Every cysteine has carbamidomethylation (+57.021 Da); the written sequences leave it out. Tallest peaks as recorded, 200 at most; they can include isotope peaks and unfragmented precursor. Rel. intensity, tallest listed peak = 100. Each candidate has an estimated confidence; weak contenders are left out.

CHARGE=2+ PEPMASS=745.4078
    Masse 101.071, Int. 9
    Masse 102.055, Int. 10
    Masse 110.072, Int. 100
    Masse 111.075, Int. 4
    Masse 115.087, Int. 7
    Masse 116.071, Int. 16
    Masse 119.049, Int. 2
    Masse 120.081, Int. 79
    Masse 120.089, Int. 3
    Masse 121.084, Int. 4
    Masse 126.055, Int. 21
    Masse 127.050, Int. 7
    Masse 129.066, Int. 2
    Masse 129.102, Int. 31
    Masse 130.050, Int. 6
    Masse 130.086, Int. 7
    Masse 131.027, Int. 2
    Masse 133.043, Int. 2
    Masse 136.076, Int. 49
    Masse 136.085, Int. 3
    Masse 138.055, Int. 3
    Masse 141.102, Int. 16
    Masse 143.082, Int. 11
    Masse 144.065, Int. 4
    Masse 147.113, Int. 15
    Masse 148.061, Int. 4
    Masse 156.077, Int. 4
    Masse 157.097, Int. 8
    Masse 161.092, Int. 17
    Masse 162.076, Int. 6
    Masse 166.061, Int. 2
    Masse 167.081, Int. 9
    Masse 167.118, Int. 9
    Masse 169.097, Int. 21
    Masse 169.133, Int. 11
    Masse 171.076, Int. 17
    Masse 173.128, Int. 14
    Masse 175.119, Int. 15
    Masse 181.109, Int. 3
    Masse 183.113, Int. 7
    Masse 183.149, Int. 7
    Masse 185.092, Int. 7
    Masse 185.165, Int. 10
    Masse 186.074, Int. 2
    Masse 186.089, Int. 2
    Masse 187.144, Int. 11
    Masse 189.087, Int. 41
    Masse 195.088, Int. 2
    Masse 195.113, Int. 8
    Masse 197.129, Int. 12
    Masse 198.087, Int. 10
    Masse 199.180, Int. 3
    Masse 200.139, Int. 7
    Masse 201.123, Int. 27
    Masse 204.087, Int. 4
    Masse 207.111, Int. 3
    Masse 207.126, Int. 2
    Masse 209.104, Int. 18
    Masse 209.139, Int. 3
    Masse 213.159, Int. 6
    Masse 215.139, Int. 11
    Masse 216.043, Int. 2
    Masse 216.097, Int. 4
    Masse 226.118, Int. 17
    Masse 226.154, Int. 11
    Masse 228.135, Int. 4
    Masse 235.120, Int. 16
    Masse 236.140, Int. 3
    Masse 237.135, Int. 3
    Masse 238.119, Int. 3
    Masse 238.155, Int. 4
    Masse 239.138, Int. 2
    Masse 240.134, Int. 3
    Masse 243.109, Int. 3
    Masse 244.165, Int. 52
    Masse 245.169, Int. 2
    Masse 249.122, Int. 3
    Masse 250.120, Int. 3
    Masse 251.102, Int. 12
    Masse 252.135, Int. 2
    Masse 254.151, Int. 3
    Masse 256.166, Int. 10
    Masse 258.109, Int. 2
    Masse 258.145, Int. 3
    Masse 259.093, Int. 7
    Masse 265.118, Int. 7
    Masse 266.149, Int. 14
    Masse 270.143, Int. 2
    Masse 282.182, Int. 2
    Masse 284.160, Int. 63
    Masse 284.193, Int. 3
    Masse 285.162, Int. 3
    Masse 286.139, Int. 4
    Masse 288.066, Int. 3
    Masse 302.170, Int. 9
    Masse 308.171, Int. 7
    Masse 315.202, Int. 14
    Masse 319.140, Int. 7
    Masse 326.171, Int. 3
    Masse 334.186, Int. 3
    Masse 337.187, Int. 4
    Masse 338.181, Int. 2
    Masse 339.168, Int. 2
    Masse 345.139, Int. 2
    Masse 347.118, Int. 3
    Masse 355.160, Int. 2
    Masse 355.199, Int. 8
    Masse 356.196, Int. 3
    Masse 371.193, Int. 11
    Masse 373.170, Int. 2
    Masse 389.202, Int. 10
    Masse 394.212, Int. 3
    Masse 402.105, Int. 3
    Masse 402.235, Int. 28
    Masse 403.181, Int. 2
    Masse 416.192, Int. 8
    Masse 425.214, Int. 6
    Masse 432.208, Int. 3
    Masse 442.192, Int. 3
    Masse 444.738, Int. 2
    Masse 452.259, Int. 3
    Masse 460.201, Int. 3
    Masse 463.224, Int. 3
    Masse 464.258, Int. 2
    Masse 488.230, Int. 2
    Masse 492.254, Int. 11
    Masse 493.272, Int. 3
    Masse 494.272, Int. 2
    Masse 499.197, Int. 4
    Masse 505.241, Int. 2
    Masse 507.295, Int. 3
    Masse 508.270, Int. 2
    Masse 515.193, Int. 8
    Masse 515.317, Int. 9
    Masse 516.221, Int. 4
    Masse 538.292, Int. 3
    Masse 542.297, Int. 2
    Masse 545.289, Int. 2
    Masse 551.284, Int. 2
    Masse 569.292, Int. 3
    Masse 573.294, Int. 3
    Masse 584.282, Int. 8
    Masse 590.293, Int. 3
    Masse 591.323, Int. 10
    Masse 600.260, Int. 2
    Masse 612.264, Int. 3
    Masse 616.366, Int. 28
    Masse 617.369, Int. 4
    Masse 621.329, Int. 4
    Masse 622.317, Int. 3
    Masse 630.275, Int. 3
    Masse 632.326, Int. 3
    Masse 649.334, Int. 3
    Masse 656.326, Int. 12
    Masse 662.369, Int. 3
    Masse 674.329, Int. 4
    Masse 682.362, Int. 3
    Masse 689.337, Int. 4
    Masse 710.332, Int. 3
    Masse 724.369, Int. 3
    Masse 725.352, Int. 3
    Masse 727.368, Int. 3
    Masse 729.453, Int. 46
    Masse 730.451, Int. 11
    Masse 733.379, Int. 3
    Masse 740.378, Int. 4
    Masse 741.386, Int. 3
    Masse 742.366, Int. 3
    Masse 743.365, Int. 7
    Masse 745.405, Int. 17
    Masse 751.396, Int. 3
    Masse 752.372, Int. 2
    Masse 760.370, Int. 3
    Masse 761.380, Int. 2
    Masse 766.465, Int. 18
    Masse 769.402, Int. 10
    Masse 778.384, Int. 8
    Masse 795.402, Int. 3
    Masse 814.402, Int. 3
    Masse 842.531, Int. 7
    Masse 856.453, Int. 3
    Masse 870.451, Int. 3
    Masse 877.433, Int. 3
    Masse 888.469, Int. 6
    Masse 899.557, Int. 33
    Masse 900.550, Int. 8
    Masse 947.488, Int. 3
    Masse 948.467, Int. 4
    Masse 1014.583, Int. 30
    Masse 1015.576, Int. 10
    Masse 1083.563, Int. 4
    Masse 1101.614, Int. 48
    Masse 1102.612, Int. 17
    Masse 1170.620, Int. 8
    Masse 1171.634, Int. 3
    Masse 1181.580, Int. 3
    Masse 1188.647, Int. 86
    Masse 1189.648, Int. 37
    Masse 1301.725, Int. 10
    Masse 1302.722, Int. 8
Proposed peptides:
1. STISSDGILTISAPK: 0.99
Modifications: none
Monoisotopic mass: 1488.8035 Da
Precursor mass error: -1.7 ppm
Share of listed intensity explained: 46%
Bond coverage: 13 of 14
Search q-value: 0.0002
Neutral mass: 1488.801 Da
Fragment matches: y1+ at 147.113 | y2+ at 244.165 | y3+ at 315.202 | y4+ at 402.235 | y5+ at 515.317 | y6+ at 616.366 | y7+ at 729.453 | y8+ at 842.531 | y9+ at 899.557 | y10+ at 1014.583 | y11+ at 1101.614 | y12+ at 1188.647 | y13+ at 1301.725 | b2+ at 189.087 | b3+ at 302.170 | b4+ at 389.202 | y1-H2O+ at 129.102 | y1-NH3+ at 130.086 | y2-H2O+ at 226.154 | b2-H2O+ at 171.076 | b3-H2O+ at 284.160 | b4-H2O+ at 371.193 | b7-H2O+ at 630.275 | a2+ at 161.092 | p++ at 745.405 | int AP-CO at 141.102 | int AP at 169.097 | int IS-CO at 173.128 | int IS-H2O at 183.113 | int TI-CO at 187.144 | int TI-H2O at 197.129 | int IS at 201.123 | int TI at 215.139 | int DGI at 286.139 | int SSDG at 347.118 | int SDGI at 373.170 | int ISSD at 403.181 | y2+ isotope at 245.169 | b3-H2O+ isotope at 285.162 | y6+ isotope at 617.369 | y7+ isotope at 730.451 | y11+ isotope at 1102.612 | y12+ isotope at 1189.648 | y13+ isotope at 1302.722

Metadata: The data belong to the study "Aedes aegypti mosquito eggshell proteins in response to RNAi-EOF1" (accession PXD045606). The sample was taken from Aedes aegypti aegypti. Protease used: trypsin. Instrument: Q Exactive Plus.